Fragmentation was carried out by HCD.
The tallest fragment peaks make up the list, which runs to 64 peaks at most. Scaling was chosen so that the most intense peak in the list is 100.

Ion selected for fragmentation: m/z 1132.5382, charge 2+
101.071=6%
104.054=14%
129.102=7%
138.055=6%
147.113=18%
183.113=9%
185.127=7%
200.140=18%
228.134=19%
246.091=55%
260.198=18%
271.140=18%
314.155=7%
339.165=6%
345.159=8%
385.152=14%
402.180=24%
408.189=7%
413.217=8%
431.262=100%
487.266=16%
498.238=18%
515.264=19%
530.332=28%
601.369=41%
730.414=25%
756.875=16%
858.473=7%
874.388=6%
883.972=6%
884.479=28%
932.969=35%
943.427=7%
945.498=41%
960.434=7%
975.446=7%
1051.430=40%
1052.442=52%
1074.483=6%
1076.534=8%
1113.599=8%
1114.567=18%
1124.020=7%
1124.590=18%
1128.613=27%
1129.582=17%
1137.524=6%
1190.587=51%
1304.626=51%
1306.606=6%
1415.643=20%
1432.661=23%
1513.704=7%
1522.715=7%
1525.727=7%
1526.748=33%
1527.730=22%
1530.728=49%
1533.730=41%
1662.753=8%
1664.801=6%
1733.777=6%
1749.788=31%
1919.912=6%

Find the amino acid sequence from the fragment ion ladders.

Precursor: m/z 1132.5382; charge: 2+; neutral mass: 2263.062 Da.

Reading from the C-terminal end, the y series starts at water plus a proton (19.018):
y1 147.113: +128.095 = K
y2 260.198: +113.085 = L/I
y4 431.262: +171.064 = maybe G + N; order not shown
y5 530.332: +99.070 = V
y6 601.369: +71.037 = A
y7 730.414: +129.045 = E
y8 858.473: +128.059 = Q
y9 945.498: +87.025 = S
y10 1076.534: +131.036 = M
y? 1190.587: +114.053 = a gap consistent with N, or G + G
y? 1304.626: +114.039 = N
y? 1533.730: +229.104 = maybe Q + T; order not shown
y? 1662.753: +129.023 = E
y? 1749.788: +87.035 = S
y? 1919.912: +170.124 = maybe A + V, or G + L/I; order not shown
MH+ exceeds the last y ion by 344.16, corresponding to a gap (residues unknown)

b series, reading in from the N-terminus, initial value a proton (1.007):
b2 246.091: +245.084 = maybe M + N; order not shown
b3 345.159: +99.068 = V
b4 402.180: +57.021 = G
b5 515.264: +113.084 = L/I
b? 960.434: +445.170 = a gap (residues unknown)
b? 1074.483: +114.049 = N

These singly charged ions give only part of the sequence: <245.084>VGLSE<229.104>N<114.053>MSQEAV<171.064>LK. Mass does not tell L from I, so L stands for either.

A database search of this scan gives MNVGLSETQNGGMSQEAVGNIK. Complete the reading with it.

Gap 245.084 -> MN (245.083)
Gap 229.104 -> TQ (229.106)
Gap 114.053 -> GG (114.043)
Gap 171.064 -> GN (171.064)
Total: 2263.057 Da calculated, 2263.062 Da from the precursor.

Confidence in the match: 99%
Identified fragments: 147.113 -> y1 +K | 260.198 -> y2 +I | 431.262 -> y4 +GN | 530.332 -> y5 +V | 601.369 -> y6 +A | 730.414 -> y7 +E | 858.473 -> y8 +Q | 945.498 -> y9 +S | 1076.534 -> y10 +M | 1190.587 -> y12 +GG | 1304.626 -> y13 +N | 1432.661 -> y14 +Q | 1533.730 -> y15 +T | 1662.753 -> y16 +E | 1749.788 -> y17 +S | 1919.912 -> y19 +GL | 246.091 -> b2 +MN | 345.159 -> b3 +V | 402.180 -> b4 +G | 515.264 -> b5 +L | 960.434 -> b9 | 1074.483 -> b10 +N | 129.102 -> y1-H2O | 1415.643 -> y14-NH3 | 385.152 -> b4-NH3 | 498.238 -> b5-NH3 | 943.427 -> b9-NH3 | 487.266 -> a5 | 1124.020 -> p-NH3++ | 200.140 -> NI-CO internal | 228.134 -> NI internal | 271.140 -> NVG internal | 101.071 -> imm(Q) | 104.054 -> imm(M)